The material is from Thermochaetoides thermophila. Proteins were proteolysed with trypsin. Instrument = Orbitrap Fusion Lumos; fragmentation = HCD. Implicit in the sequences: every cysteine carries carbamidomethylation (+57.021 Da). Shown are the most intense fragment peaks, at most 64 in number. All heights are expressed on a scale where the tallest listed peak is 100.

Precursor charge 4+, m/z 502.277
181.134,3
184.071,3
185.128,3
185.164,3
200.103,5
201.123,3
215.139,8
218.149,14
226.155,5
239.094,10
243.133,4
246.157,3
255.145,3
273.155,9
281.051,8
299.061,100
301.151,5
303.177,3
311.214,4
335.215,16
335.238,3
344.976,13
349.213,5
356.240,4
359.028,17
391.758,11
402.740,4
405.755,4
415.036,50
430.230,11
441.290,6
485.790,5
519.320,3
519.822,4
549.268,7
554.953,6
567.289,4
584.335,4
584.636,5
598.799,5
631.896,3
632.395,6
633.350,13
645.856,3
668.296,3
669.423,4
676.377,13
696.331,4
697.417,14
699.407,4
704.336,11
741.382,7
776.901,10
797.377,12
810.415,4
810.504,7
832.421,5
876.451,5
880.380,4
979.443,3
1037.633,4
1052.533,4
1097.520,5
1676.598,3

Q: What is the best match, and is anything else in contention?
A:
  AKRPMIIVGSGVTEHPDAK (99%)

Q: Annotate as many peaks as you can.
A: 218.149 y2 | 430.230 y4 | 567.289 y5 | 696.331 y6 | 797.377 y7 | 1097.520 y11 | 549.268 y11++ | 598.799 y12++ | 356.240 b3 | 584.335 b5 | 697.417 b6 | 349.213 b6++ | 810.504 b7 | 405.755 b7++ | 201.123 y2-NH3 | 669.423 a6